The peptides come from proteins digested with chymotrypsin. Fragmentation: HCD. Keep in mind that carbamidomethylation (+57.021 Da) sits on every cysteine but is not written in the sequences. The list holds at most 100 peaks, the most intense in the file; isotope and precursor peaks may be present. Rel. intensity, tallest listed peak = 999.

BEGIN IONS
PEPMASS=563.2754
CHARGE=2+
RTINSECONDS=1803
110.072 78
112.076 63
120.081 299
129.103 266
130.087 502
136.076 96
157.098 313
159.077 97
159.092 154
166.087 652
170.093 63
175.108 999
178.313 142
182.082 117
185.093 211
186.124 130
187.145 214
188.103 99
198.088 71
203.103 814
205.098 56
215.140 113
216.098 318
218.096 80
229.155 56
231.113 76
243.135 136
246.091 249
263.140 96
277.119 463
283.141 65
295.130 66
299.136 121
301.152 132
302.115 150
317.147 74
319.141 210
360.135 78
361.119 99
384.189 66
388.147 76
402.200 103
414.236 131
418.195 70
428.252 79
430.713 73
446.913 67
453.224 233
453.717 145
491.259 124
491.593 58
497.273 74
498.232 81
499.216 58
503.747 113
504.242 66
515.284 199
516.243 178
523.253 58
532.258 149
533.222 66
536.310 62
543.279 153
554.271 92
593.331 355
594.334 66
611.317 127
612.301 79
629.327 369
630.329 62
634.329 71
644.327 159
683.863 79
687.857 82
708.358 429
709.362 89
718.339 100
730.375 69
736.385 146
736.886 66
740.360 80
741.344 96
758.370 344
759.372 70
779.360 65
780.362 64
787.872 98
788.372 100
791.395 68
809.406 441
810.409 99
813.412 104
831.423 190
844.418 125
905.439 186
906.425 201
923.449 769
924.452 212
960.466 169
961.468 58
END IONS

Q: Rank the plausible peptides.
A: TTNTDGKIEF
Confidence: 99%

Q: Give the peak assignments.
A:
* 120.081 = immonium F
* 166.087 = y1
* 175.108 = a2
* 185.093 = b2-18
* 186.124 = int. GK
* 188.103 = int. TN-28
* 198.088 = int. TN-18
* 203.103 = b2
* 215.140 = int. IE-28
* 216.098 = int. TN
* 243.135 = int. IE
* 277.119 = y2-18
* 295.130 = y2
* 299.136 = b3-18
* 301.152 = int. DGK
* 317.147 = b3
* 388.147 = int. NTDG
* 402.200 = int. TDGK
* 414.236 = int. DGKI
* 418.195 = b4
* 428.252 = int. GKIE
* 453.224 = y8-18^2
* 453.717 = y8-17^2
* 503.747 = y9-18^2
* 504.242 = y9-17^2
* 533.222 = b5
* 536.310 = y4
* 554.271 = parent-18^2
* 593.331 = y5
* 594.334 = y5 isotope
* 708.358 = y6
* 709.362 = y6 isotope
* 718.339 = b7
* 791.395 = y7-18
* 809.406 = y7
* 810.409 = y7 isotope
* 813.412 = b8-18
* 831.423 = b8
* 905.439 = y8-18
* 906.425 = y8-17
* 923.449 = y8
* 924.452 = y8 isotope
* 960.466 = b9
* 961.468 = b9 isotope

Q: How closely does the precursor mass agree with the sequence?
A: The theoretical m/z is 563.2748, which gives an error of +1.1 ppm.

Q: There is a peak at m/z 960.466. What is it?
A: The peak at m/z 960.466 comes from b9, that is, the first 9 residues (TTNTDGKIE), charge 1+.

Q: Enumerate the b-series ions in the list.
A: b2, b3, b4, b5, b7, b8 and b9.